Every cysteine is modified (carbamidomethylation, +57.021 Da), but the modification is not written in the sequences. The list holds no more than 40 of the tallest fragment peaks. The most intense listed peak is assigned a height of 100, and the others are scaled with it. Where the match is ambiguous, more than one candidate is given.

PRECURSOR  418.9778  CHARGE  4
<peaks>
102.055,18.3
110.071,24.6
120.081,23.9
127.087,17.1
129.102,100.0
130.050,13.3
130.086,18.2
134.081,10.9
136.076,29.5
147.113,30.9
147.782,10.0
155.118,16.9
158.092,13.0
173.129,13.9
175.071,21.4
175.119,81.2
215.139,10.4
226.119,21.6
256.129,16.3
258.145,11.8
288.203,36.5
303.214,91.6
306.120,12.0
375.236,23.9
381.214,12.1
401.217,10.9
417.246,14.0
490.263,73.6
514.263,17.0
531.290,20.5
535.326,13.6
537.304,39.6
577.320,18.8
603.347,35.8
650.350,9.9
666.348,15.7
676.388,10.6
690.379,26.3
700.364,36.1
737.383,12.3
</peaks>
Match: not identified

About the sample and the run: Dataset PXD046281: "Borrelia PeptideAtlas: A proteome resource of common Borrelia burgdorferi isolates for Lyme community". Sample: Borreliella burgdorferi.